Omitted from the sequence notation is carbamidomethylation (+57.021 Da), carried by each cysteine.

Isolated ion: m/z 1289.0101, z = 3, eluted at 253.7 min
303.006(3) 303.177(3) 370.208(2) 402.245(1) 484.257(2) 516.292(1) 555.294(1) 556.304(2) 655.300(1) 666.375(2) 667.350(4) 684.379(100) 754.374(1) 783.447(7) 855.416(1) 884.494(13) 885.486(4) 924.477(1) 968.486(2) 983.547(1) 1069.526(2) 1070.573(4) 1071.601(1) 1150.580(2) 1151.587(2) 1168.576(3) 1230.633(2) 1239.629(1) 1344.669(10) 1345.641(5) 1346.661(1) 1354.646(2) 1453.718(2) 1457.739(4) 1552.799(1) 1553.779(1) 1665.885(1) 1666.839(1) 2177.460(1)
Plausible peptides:
  SPWLAGNELTVADVVLWSVLQQIGGCSVTVPANVQR at M+1 [85%]
Modifications: only the fixed ones | Calculated mass: 3863.0040 Da | Explained intensity: 84% | Measured neutral mass: 3864.008 Da (M+1 peak) | Order not fixed by the main ion series: S1-L4, G6-E8, V11-A12, W17-Q22, C26-S27, P31-A32, Q35-R36
Ion assignments:
y2	303.177
y3	402.245
y4	516.292
y6	684.379
y7	783.447
y8	884.494
y9	983.547
y11	1230.633
y13	1344.669
y14	1457.739
b4	484.257
b5	555.294
b8	855.416
b9	968.486
b10	1069.526
b12	1239.629
b13	1354.646
b14	1453.718
b15	1552.799
b16	1665.885
y6-NH3	667.350
b11-H2O	1150.580
b11-NH3	1151.587
LQQ internal	370.208

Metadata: Organism of origin: Homo sapiens. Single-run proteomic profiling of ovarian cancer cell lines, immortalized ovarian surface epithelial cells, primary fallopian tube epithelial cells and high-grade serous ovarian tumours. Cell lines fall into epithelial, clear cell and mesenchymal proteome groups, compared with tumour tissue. The sample: material: cell line; strain: JHOS4. The sample was digested using trypsin. Fragmentation method: HCD.